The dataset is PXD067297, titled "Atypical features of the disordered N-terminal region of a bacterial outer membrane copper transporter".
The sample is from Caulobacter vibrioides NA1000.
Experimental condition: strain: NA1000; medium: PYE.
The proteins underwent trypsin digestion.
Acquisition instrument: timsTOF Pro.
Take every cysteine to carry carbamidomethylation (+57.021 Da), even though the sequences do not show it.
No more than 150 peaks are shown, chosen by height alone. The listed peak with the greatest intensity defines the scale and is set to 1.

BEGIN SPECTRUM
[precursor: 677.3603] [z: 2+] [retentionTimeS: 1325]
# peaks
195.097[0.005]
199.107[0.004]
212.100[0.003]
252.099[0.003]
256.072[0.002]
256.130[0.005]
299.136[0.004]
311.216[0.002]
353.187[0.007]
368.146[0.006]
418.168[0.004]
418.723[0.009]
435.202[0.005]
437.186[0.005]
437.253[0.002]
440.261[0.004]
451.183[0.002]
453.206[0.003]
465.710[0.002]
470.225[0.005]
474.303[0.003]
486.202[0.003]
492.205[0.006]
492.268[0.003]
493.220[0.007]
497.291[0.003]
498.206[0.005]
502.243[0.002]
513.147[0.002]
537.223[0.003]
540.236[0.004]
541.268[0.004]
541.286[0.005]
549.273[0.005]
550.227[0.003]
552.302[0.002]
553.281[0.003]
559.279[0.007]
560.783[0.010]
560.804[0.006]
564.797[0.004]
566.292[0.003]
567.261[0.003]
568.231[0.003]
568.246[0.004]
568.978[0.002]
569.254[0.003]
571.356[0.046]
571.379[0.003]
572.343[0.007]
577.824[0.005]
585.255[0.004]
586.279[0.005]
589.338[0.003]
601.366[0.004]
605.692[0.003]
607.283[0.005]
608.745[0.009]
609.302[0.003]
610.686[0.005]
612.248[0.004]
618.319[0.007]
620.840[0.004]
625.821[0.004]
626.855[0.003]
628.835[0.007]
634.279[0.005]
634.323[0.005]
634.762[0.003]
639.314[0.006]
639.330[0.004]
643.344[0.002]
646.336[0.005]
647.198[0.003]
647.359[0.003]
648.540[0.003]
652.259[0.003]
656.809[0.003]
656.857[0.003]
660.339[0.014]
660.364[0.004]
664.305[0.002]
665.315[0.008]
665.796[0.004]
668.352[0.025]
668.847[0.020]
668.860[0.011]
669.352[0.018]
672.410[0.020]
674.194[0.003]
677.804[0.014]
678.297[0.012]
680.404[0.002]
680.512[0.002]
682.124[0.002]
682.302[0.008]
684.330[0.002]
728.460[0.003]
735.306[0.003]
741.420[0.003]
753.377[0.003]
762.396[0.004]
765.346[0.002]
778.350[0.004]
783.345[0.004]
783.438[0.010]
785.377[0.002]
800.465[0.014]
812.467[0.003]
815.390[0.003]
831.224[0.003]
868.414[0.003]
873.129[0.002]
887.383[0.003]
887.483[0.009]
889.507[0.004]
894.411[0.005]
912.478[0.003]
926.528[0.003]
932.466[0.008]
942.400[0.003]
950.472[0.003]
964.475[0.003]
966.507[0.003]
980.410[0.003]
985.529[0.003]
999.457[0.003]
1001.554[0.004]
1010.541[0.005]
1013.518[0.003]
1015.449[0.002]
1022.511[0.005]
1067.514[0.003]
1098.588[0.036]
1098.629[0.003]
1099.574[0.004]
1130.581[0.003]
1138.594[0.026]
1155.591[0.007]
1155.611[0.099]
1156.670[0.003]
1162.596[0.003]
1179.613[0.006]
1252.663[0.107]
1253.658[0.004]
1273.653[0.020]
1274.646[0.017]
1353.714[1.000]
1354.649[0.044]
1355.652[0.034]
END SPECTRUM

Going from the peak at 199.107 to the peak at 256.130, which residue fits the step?
The distance between the peaks is 57.023, which fits the residue mass of glycine (G), 57.021.

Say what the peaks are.
  474.303 y(4)
  571.356 y(5)
  672.410 y(6)
  800.465 y(7)
  1098.588 y(10)
  1155.611 y(11)
  1252.663 y(12)
  199.107 b(2)
  256.130 b(3)
  783.438 y(7)-NH3
  492.268 y(9)-H2O++
  541.286 y(10)-NH3++
  1138.594 y(11)-NH3
  618.319 y(12)-NH3++
  664.305 b(7)-H2O
  765.346 b(8)-H2O
  668.352 p-H2O++
  1353.714 p
  299.136 internal PNS
  453.206 internal PGPNS
  668.860 p-H2O++ M+1
  1253.658 y(12) M+1

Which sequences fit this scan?
TPGPNSQTPSVIR, almost certain

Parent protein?
OmdA-family protein (CCNA_01299, A0A0H3C7M3), residues 94 to 106.

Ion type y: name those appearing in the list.
y4, y5, y6, y7, y10, y11 and y12.